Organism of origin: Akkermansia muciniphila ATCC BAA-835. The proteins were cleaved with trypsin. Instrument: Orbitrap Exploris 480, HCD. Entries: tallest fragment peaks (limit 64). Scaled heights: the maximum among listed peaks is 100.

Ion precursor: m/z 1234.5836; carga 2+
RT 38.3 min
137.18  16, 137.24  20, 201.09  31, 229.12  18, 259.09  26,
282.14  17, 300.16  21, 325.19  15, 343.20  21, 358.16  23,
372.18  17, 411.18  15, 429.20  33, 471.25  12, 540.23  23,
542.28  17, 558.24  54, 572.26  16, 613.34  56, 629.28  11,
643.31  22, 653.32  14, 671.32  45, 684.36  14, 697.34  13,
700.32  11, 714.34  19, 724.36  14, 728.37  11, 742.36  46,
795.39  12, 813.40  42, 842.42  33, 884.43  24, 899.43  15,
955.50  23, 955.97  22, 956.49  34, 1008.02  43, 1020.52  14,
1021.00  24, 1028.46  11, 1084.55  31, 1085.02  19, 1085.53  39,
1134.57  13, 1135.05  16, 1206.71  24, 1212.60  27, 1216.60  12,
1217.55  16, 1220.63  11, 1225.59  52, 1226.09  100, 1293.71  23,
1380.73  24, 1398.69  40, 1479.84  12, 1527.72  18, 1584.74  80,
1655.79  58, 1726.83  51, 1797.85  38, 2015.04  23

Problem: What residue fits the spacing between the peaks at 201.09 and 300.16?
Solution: Taking the difference yields 99.07, in agreement with valine (V), residue mass 99.07.

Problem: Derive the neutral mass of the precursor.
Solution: The neutral mass is 2467.153 Da, from (m/z − 1.00728) × 2.

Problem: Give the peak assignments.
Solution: {"613.34": "y_4", "728.37": "y_5 +D", "842.42": "y_6 +N", "955.50": "y_7 +L", "1084.55": "y_8 +E", "1212.60": "y_9 +Q", "1398.69": "y_10 +W", "1527.72": "y_11 +E", "1584.74": "y_12 +G", "1655.79": "y_13 +A", "1726.83": "y_14 +A", "1797.85": "y_15 +A", "899.43": "y_15^2", "955.97": "y_16^2 +L", "1085.02": "y_18^2 +EE", "201.09": "b_2 +EA", "300.16": "b_3 +V", "429.20": "b_4 +E", "558.24": "b_5 +E", "671.32": "b_6 +L", "742.36": "b_7 +A", "813.40": "b_8 +A", "884.43": "b_9 +A", "282.14": "b_3-18", "411.18": "b_4-18", "540.23": "b_5-18", "653.32": "b_6-18", "724.36": "b_7-18", "795.39": "b_8-18", "1225.59": "p-18^2", "229.12": "internal VE", "259.09": "internal EE", "358.16": "internal VEE", "372.18": "internal EEL", "471.25": "internal VEEL", "1085.53": "y_18^2 iso1", "1226.09": "p-18^2 iso1"}

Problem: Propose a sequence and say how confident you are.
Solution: EAVEELAAAGEWQELNDRFYK
Conf.: 0.90
Competing matches: nothing close

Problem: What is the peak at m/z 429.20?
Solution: The ion b_4 gives the peak at m/z 429.20; it corresponds to the first 4 residues (EAVE), charge 1+.